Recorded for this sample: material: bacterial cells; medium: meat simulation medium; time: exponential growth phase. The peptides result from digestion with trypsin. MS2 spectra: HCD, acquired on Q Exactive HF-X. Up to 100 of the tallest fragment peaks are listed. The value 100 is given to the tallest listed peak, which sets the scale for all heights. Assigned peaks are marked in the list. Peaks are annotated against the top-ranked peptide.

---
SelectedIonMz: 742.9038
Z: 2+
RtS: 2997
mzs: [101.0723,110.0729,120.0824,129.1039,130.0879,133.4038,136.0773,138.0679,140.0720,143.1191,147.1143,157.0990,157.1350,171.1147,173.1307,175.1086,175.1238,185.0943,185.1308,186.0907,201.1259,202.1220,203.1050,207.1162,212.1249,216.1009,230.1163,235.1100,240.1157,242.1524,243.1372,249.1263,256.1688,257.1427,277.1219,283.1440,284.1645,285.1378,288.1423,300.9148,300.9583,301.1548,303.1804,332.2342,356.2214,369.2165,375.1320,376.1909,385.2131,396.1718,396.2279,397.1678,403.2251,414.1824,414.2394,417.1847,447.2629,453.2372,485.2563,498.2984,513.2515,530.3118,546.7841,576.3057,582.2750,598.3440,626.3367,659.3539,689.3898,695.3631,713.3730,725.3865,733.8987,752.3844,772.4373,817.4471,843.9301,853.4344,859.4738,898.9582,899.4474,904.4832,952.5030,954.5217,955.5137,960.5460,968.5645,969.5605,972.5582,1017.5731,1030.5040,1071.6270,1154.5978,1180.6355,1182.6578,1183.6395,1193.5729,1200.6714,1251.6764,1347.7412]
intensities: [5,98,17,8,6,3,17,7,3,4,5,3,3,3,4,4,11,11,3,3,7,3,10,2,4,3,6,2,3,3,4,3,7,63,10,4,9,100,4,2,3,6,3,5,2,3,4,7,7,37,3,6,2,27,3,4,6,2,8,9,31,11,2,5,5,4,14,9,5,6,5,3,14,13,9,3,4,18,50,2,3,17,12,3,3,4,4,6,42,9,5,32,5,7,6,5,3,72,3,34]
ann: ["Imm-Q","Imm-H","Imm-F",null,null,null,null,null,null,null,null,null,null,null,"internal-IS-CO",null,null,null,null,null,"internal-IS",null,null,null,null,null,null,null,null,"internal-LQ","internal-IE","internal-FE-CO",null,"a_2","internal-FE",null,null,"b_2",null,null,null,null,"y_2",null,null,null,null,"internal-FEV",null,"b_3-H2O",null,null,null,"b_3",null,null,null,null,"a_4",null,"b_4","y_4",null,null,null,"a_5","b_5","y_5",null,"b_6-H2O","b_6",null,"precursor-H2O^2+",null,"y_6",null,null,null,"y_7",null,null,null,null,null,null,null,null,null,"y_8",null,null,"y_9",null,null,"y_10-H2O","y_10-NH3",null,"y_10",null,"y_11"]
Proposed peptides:
1. HFEVISIENLQR (99%)
Mods: none
Molecular formula: C66H105N19O20
Cleavages seen: 9 of 11
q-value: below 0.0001
Observed mass: 1483.793 Da
Residues the ladder does not order: N9-L10, Q11-R12